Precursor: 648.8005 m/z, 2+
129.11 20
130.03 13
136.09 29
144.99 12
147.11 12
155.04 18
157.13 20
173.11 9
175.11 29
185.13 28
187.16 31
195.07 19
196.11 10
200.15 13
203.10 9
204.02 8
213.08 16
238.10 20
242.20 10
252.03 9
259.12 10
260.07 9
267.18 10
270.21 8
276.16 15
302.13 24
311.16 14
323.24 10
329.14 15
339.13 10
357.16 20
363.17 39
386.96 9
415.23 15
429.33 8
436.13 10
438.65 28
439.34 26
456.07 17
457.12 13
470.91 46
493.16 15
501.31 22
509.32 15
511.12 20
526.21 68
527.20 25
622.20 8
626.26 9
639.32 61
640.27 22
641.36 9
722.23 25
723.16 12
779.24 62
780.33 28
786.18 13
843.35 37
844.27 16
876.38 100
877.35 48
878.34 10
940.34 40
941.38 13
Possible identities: {"(-17.03)-QTGSPGM(+15.99)IYSTR": 0.99}
Chemical formula: C54H85N15O20S | Precursor mass error: +3.7 ppm | Cleavages seen: 10 of 11 | From protein: Voltage-gated potassium channel subunit beta-2 (Kcnab2, P62482) | Location: 17-28
Labelled peaks:
129.11 20 ?
130.03 13 ?
136.09 29 imm(Y)
144.99 12 ?
147.11 12 ?
155.04 18 ?
157.13 20 y1-H2O
173.11 9 ?
175.11 29 y1
185.13 28 a2
187.16 31 ?
195.07 19 b2-H2O
196.11 10 ?
200.15 13 ?
203.10 9 ?
204.02 8 ?
213.08 16 b2
238.10 20 ?
242.20 10 ?
252.03 9 b3-H2O
259.12 10 y2-NH3
260.07 9 ?
267.18 10 ?
270.21 8 b3
276.16 15 y2
302.13 24 ?
311.16 14 ?
323.24 10 ?
329.14 15 a4
339.13 10 b4-H2O
357.16 20 b4
363.17 39 y3
386.96 9 ?
415.23 15 ?
429.33 8 ?
436.13 10 b5-H2O
438.65 28 ?
439.34 26 ?
456.07 17 ?
457.12 13 ?
470.91 46 y8++
493.16 15 b6-H2O
501.31 22 ?
509.32 15 ?
511.12 20 b6
526.21 68 y4
527.20 25 y4 isotope
622.20 8 ?
626.26 9 ?
639.32 61 y5
640.27 22 y5 isotope
641.36 9 ?
722.23 25 ?
723.16 12 ?
779.24 62 ?
780.33 28 ?
786.18 13 ?
843.35 37 y7
844.27 16 y7 isotope
876.38 100 ?
877.35 48 ?
878.34 10 ?
940.34 40 y8
941.38 13 y8 isotope

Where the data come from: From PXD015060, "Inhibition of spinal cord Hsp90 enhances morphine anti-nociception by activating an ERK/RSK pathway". Sample: Mus musculus. The data come from Orbitrap Fusion Lumos. Fragment m/z values are accurate only to about 0.5.